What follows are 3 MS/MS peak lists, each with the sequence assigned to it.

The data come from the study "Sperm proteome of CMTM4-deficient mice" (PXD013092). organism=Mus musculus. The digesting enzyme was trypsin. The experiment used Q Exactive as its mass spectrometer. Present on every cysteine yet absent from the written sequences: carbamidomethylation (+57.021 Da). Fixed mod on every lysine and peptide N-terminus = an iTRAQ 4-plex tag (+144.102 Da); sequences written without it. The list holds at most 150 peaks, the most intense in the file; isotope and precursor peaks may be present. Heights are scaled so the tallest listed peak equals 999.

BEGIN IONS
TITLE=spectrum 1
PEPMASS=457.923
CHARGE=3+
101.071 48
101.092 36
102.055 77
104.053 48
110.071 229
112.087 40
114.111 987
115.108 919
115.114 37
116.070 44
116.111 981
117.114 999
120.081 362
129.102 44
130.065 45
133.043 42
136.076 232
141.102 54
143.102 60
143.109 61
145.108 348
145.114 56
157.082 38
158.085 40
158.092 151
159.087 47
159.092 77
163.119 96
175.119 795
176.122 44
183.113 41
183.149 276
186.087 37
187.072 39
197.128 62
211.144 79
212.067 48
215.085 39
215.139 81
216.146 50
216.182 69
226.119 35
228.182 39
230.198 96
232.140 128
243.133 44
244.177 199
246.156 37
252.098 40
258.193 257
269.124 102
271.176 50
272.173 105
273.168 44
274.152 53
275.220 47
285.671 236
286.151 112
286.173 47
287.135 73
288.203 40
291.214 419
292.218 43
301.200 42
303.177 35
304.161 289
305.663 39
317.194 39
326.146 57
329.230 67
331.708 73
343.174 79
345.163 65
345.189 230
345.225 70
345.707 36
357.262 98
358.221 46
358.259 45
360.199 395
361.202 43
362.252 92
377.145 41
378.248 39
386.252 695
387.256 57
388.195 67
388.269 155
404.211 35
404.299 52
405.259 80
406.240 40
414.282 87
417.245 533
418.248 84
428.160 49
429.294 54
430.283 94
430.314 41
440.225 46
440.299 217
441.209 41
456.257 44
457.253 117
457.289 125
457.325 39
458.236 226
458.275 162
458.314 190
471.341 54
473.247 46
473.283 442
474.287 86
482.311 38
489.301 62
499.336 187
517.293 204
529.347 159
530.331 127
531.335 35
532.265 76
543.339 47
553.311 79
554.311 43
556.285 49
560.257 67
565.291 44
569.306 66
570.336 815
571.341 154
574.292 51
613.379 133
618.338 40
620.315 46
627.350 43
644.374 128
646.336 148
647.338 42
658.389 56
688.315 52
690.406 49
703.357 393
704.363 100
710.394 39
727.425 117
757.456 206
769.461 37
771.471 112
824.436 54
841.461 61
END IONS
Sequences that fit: {"LQMEGVPLGQR": 0.99}
Bond coverage: 10 of 10
What each peak is: 101.071 Q immonium, 102.055 E immonium, 104.053 M immonium, 112.087 R-NH3 immonium, 114.111 tag reporter, 115.108 tag reporter, 115.114 tag reporter, 116.111 tag reporter, 117.114 tag reporter, 145.108 tag ion, 158.092 y1-NH3, 175.119 y1, 176.122 y1 isotope, 230.198 a1, 258.193 b1, 285.671 y5^2, 286.151 y2-NH3, 286.173 y5^2 isotope, 303.177 y2, 343.174 y3-NH3, 358.259 a2, 360.199 y3, 361.202 y3 isotope, 386.252 b2, 387.256 b2 isotope, 456.257 y4-NH3, 473.283 y4, 474.287 y4 isotope, 489.301 a3, 517.293 b3, 553.311 y5-NH3, 554.311 y5-NH3 isotope, 570.336 y5, 571.341 y5 isotope, 618.338 a4, 646.336 b4, 647.338 b4 isotope, 703.357 b5, 704.363 b5 isotope

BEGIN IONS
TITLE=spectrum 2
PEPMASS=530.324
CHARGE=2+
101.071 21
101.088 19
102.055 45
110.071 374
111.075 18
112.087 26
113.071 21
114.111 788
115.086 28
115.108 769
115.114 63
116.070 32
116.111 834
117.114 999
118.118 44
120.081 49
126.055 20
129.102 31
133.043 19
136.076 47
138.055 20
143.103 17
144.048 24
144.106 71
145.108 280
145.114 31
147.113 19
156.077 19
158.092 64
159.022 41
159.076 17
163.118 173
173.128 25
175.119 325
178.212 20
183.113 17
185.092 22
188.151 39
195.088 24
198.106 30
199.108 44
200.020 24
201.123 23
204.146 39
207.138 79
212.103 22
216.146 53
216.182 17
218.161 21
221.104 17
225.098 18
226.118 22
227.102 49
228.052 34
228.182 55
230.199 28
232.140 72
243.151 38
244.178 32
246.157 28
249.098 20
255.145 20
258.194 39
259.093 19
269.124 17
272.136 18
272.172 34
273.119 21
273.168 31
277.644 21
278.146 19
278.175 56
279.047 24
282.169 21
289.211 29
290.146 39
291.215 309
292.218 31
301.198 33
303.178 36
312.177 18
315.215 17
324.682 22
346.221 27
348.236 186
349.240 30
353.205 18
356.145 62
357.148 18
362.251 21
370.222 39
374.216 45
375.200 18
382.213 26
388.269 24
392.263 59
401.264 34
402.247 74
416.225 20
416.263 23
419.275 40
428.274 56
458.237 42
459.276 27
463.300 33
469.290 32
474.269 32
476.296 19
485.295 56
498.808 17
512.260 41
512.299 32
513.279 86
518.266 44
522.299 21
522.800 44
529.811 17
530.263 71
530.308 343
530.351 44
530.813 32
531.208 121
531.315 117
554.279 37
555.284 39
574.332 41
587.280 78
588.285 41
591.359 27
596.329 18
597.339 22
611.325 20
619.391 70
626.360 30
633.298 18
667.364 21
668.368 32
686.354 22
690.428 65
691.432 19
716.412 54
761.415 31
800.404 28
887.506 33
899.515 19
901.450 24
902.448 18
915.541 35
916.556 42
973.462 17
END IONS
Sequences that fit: {"GPAVQATK": 0.90}
Bond coverage: 5 of 7
What each peak is: 101.071 Q immonium, 114.111 tag reporter, 115.108 tag reporter, 115.114 tag reporter, 116.111 tag reporter, 117.114 tag reporter, 118.118 tag reporter isotope, 145.108 tag ion, 291.215 y1, 292.218 y1 isotope, 370.222 b3, 392.263 y2, 463.300 y3, 469.290 b4, 574.332 y4-NH3, 591.359 y4, 690.428 y5, 691.432 y5 isotope

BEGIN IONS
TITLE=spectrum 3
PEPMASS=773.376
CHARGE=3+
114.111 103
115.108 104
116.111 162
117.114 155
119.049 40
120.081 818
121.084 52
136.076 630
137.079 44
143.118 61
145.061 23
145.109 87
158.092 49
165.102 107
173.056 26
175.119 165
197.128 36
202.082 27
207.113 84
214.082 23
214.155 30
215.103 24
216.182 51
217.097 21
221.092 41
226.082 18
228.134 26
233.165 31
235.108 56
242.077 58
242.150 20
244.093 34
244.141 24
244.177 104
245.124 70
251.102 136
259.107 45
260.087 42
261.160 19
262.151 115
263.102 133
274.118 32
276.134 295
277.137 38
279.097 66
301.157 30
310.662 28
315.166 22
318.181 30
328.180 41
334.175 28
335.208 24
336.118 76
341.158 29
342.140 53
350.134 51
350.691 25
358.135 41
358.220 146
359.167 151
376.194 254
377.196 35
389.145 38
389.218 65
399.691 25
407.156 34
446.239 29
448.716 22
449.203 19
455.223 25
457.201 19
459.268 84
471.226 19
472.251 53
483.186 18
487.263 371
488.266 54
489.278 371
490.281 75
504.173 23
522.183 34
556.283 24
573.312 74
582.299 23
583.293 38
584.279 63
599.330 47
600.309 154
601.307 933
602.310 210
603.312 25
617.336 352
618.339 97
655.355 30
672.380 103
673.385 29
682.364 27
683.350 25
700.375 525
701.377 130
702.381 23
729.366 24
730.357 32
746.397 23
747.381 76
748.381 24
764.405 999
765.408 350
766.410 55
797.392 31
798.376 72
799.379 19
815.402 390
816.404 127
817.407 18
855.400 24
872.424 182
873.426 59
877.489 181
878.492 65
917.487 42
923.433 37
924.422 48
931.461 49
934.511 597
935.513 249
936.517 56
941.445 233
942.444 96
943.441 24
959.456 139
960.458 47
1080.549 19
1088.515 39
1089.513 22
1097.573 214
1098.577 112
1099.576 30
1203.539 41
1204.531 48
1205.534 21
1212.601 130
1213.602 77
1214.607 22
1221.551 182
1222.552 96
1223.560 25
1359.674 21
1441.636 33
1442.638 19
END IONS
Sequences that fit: {"VNENVDGSFDYGIFQINSR": 0.99}
Bond coverage: 18 of 18
What each peak is: 114.111 tag reporter, 115.108 tag reporter, 116.111 tag reporter, 117.114 tag reporter, 120.081 F immonium, 121.084 F immonium isotope, 136.076 Y immonium, 137.079 Y immonium isotope, 145.061 int(GS), 145.109 tag ion, 158.092 y1-NH3, 173.056 int(DG), 175.119 y1, 202.082 int(NS), 207.113 int(SF-CO), 214.155 int(QI-CO), 215.103 int(VD), 216.182 a1, 217.097 int(SF-H2O), 221.092 int(YG), 226.082 int(NE-H2O), 228.134 int(IN), 233.165 int(IF-CO), 235.108 int(SF), 242.077 int(DGS-H2O), 242.150 int(QI), 244.093 int(NE), 244.141 y2-H2O, 244.177 b1, 245.124 y2-NH3, 251.102 int(DY-CO), 260.087 int(DGS), 261.160 int(IF), 262.151 y2, 263.102 int(FD), 276.134 int(FQ), 277.137 int(FQ) isotope, 279.097 int(DY), 315.166 int(INS), 318.181 int(GIF), 334.175 int(YGI), 336.118 int(DYG), 350.134 int(SFD), 358.135 int(NEN), 358.220 b2, 359.167 y3-NH3, 376.194 y3, 377.196 y3 isotope, 389.218 int(IFQ), 407.156 int(DGSF), 446.239 int(GIFQ), 449.203 int(DYGI), 457.201 int(NENV), 459.268 a3, 472.251 y4-NH3, 483.186 int(FDYG), 487.263 b3, 488.266 b3 isotope, 489.278 y4, 490.281 y4 isotope, 573.312 a4, 583.293 b4-H2O, 584.279 b4-NH3, 599.330 y5-H2O, 600.309 y5-NH3, 601.307 b4, 602.310 b4 isotope, 603.312 b4 2nd isotope, 617.336 y5, 618.339 y5 isotope, 672.380 a5, 673.385 a5 isotope, 682.364 b5-H2O, 683.350 b5-NH3, 700.375 b5, 701.377 b5 isotope, 702.381 b5 2nd isotope, 746.397 y6-H2O, 747.381 y6-NH3, 748.381 y6-NH3 isotope, 764.405 y6, 765.408 y6 isotope, 766.410 y6 2nd isotope, 797.392 b6-H2O, 798.376 b6-NH3, 799.379 b6-NH3 isotope, 815.402 b6, 816.404 b6 isotope, 817.407 b6 2nd isotope, 855.400 b7-NH3, 872.424 b7, 873.426 b7 isotope, 877.489 y7, 878.492 y7 isotope, 917.487 y8-NH3, 931.461 a8, 934.511 y8, 935.513 y8 isotope, 936.517 y8 2nd isotope, 941.445 b8-H2O, 942.444 b8-H2O isotope, 943.441 b8-H2O 2nd isotope, 959.456 b8, 960.458 b8 isotope, 1080.549 y9-NH3, 1088.515 b9-H2O, 1089.513 b9-H2O isotope, 1097.573 y9, 1098.577 y9 isotope, 1099.576 y9 2nd isotope, 1203.539 b10-H2O, 1204.531 b10-NH3, 1205.534 b10-NH3 isotope, 1212.601 y10, 1213.602 y10 isotope, 1214.607 y10 2nd isotope, 1221.551 b10, 1222.552 b10 isotope, 1223.560 b10 2nd isotope, 1359.674 y11, 1441.636 b12, 1442.638 b12 isotope